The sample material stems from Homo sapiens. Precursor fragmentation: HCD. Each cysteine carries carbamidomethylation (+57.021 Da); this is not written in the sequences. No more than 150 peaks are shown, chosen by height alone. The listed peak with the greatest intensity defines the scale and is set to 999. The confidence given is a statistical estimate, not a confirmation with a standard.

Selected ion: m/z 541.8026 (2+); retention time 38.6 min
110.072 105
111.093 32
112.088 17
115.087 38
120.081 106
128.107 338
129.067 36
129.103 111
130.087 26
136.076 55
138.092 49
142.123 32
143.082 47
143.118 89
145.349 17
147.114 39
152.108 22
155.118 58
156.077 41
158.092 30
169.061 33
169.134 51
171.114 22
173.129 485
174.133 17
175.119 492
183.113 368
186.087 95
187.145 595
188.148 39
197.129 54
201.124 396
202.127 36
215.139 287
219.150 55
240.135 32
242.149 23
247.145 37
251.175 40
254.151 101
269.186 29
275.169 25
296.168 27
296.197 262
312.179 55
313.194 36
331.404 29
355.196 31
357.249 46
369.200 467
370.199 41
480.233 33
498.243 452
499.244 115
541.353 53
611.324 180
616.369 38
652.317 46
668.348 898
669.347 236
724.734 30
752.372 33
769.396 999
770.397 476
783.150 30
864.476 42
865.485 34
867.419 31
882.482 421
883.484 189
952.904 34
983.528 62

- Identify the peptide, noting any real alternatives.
  * VTLTGIEGHR - secure

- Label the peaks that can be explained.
  y7 769.396, y6 668.348, int. TL-CO 187.145, y1 175.119, a2 173.129, y7+i 770.397, y3 369.200, y4 498.243, y8 882.482, b2 201.124, b2-H2O 183.113, int. TL 215.139, b3-H2O 296.197, y6+i 669.347, y8+i 883.484, y5 611.324, y4+i 499.244, immonium H 110.072, int. GI-CO 143.118, y9 983.528, y2 312.179, int. TL-H2O 197.129, y8-H2O 864.476, y3+i 370.199, int. TL-CO+i 188.148, b2+i 202.127, y8-H2O+i 865.485, y7-NH3 752.372, y4-H2O 480.233, y1-NH3 158.092, int. GI 171.114, a2+i 174.133, immonium R-NH3 112.088

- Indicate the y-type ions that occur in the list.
  y1, y2, y3, y4, y5, y6, y7, y8 and y9.

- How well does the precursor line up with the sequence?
  The calculated m/z equals 541.8013; accordingly, the error equals +2.4 ppm.